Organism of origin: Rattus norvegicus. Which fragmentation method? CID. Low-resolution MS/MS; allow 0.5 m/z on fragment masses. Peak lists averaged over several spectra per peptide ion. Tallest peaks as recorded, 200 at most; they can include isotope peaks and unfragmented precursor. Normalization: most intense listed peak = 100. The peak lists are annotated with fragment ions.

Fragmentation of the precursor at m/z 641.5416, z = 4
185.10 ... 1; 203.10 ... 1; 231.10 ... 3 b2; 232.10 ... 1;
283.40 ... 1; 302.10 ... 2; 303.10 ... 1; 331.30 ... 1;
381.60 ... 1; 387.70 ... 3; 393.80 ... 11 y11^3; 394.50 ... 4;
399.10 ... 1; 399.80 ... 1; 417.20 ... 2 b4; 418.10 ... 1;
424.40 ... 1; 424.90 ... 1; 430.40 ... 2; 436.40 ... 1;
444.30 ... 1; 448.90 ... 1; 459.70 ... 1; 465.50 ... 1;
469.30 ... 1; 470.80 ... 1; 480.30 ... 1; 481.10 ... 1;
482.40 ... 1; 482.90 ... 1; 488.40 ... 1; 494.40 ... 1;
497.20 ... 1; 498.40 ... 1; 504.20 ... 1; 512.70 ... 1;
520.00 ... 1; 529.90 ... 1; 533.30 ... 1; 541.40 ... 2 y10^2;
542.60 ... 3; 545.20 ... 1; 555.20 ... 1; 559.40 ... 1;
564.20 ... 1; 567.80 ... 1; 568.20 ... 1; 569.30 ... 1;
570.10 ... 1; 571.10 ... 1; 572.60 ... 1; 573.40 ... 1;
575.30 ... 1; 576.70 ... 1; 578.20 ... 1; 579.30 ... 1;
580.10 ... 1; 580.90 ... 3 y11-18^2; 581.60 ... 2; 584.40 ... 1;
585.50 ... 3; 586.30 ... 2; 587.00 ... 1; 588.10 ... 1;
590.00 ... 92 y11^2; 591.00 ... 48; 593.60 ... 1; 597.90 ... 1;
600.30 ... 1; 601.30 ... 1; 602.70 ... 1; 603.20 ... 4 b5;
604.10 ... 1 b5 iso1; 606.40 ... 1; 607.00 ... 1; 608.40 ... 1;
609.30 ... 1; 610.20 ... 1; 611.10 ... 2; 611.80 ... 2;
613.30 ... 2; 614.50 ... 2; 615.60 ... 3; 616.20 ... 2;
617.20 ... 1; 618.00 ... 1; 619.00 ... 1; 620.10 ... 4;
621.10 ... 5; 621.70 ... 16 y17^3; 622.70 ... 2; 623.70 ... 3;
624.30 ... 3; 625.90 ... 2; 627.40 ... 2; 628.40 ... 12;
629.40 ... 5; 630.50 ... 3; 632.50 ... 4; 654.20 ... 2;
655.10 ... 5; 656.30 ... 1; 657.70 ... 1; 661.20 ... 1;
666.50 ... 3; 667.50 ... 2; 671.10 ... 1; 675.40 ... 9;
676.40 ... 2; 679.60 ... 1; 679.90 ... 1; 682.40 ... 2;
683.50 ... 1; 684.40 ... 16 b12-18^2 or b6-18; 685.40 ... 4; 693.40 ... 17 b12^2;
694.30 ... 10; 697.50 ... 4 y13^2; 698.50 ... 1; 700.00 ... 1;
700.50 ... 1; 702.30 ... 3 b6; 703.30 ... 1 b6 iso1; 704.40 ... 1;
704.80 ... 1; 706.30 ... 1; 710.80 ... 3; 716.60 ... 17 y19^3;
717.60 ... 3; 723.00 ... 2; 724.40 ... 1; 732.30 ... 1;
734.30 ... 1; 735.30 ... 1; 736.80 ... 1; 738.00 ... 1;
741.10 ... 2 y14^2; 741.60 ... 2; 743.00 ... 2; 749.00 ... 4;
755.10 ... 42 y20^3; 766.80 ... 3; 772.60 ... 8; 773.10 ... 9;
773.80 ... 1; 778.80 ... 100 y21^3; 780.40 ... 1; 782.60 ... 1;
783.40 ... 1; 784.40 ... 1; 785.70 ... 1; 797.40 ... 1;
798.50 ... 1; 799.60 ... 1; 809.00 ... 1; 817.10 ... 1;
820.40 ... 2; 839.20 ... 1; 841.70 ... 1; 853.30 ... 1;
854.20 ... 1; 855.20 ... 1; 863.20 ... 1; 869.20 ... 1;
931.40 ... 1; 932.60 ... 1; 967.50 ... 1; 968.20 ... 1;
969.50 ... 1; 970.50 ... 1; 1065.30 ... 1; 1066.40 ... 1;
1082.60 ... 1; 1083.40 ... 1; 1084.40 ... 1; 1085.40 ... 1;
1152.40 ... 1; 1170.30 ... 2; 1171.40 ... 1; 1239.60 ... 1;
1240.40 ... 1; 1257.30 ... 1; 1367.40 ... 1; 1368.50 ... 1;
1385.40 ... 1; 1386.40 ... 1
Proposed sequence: DDADWVHEDSSQPGQVDHTLVGR
How sure: firm
Mods: none
Chemical formula: C107H159N33O41
Explained intensity: 52%
Cleavages seen: 9 of 22
Protein: Meprin A subunit alpha (Mep1a, Q64230)
Position in protein: 286-308
Organism: Rattus norvegicus
Residues whose order the peaks leave open: H7-D9, S11-Q12, G14-R23